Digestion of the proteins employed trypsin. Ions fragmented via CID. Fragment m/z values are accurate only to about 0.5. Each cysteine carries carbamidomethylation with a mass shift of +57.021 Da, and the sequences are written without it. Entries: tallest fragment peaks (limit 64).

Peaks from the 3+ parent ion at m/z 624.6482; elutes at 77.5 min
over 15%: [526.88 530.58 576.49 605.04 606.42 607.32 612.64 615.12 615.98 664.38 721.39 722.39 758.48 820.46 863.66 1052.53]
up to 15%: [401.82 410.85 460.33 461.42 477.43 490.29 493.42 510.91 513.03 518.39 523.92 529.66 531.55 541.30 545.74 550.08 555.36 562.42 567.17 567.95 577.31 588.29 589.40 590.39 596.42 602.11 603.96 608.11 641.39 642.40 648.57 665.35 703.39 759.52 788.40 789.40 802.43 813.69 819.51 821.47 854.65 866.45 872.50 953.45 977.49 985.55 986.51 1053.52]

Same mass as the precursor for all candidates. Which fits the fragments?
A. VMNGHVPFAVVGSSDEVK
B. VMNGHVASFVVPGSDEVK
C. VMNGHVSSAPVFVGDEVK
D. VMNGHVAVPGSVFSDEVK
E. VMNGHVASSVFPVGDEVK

(A)
Matched b and y ions: 17 for A, 7 for B, 6 for C, 7 for D and 5 for E.

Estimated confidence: 0.99
Interpreted peaks: 721.39 = y7; 576.49 = b11 2+; 526.88 = b10 2+; 605.04 = b12 2+; 820.46 = y8; 722.39 = y7 isotope; 664.38 = y6; 1052.53 = b10; 863.66 = b17 2+; 477.43 = b9 2+; 490.29 = y4; 703.39 = y7-H2O; 410.85 = y8 2+; 953.45 = b9; 577.31 = y5; 802.43 = y8-H2O; 460.33 = y9 2+; 648.57 = b13 2+; 1053.52 = b10 isotope; 665.35 = y6 isotope